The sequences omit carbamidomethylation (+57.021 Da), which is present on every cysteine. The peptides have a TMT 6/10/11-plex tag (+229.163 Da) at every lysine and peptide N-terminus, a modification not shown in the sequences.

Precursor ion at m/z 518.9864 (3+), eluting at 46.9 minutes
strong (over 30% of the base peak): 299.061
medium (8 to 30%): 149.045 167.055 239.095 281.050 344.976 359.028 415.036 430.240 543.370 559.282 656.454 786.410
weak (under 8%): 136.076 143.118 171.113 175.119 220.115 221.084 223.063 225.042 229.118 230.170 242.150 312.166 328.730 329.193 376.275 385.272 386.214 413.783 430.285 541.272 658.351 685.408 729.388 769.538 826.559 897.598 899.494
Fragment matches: 175.119: y(1) +R, 329.193: y(3) +PG, 430.240: y(4) +T, 559.282: y(5) +E, 658.351: y(6) +V, 729.388: y(7) +A, 786.410: y(8) +G, 899.494: y(9) +L, 430.285: b(2) +TV, 543.370: b(3) +L, 656.454: b(4) +I, 769.538: b(5) +L, 826.559: b(6) +G, 897.598: b(7) +A, 312.166: y(3)-NH3, 541.272: y(5)-H2O, 242.150: internal LGA, 230.170: tag ion
Putative IDs:
- TVLILGAVETPGR, probability 0.99
Modifications: only the fixed ones
Chemical formula: C67[13C]4H124N17[15N]O20
Monoisotopic mass: 1553.9344 Da
Error: +1.9 ppm
Explained intensity: 35%
Bonds covered: 10 of 12
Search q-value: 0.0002
Precursor neutral mass: 1553.937 Da
Order not shown by the fragments: T1-V2, P11-G12

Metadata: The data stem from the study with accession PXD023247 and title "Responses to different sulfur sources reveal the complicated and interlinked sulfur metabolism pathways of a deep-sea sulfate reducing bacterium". The sample was taken from Oceanidesulfovibrio marinus. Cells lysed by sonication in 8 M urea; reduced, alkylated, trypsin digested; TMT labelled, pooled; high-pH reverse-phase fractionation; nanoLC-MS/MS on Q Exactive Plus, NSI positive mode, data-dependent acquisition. Sample conditions: run type: fraction series; strain: CS1; material: cells. Cleavage enzyme: trypsin. MS instrument: Q Exactive Plus | fragmentation: HCD.